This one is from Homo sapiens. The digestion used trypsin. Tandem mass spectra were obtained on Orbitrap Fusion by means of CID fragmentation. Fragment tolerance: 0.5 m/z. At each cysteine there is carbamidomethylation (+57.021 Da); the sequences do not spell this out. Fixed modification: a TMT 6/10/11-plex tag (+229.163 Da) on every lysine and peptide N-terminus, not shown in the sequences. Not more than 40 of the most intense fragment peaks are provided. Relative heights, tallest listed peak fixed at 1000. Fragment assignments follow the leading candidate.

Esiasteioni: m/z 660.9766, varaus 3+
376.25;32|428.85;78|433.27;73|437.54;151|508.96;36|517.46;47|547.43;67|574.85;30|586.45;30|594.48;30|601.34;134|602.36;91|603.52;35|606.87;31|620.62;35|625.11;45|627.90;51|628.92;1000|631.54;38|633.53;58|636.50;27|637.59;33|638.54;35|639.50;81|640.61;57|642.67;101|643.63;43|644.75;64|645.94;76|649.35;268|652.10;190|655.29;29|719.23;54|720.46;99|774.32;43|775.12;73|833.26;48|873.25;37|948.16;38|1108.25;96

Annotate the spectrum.
376.25 y(1) +K
433.27 y(2) +G
547.43 y(3) +N
873.25 y(6) +PDN
437.54 y(6)^2
517.46 y(7)^2 +C
574.85 y(8)^2 +D
639.50 y(9)^2 +E
833.26 b(5)
1108.25 b(7) +DC
652.10 b(9)-H2O^2 or b(9)-NH3^2

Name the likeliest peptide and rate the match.
SCNLEDCPDNNGK
Match probability: 0.99

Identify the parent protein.
A disintegrin and metalloproteinase with thrombospondin motifs 1 (ADAMTS1, Q9UHI8), residues 607 to 619.

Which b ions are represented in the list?
b5 and b7.

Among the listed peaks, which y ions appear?
y1, y2, y3, y6, y7, y8 and y9.

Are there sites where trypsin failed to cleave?
Count: 0.